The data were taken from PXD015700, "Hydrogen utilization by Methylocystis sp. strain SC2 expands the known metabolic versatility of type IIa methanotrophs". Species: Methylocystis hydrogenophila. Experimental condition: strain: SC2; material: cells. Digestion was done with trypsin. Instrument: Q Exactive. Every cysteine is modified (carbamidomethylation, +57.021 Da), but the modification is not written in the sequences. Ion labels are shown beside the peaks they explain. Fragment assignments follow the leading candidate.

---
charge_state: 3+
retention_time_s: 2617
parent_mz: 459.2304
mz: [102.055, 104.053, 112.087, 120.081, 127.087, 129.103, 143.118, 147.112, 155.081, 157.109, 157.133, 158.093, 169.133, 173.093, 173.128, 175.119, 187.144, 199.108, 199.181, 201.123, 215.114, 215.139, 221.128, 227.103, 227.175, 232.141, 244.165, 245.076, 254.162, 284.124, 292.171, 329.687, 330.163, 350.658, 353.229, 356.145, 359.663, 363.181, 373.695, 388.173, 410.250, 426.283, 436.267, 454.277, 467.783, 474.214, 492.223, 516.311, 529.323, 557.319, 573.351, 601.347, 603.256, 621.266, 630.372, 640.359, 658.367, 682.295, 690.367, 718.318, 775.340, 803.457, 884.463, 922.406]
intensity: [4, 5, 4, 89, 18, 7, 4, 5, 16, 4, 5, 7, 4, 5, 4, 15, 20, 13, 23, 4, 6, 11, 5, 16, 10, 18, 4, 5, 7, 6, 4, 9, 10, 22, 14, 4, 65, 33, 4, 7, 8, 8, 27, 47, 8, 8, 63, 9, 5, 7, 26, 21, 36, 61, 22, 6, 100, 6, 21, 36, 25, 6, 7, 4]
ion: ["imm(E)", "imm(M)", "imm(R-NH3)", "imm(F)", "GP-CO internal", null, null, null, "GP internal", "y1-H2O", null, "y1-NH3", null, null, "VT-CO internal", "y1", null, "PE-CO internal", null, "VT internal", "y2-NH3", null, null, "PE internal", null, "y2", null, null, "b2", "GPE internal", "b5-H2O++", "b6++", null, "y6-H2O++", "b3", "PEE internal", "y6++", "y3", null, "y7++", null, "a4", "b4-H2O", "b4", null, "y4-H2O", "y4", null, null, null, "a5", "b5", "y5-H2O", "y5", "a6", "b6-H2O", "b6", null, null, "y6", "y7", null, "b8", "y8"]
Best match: RPVTFGPEEMGR (very strong, 99%)
Modifications: none
Chemical formula: C59H94N18O18S
Calculated monoisotopic mass: 1374.6714 Da
Intensity explained: 82%
Cleavages seen: 10 of 11
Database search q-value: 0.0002
Measured neutral mass: 1374.669 Da
Order taken from the database: R1-P2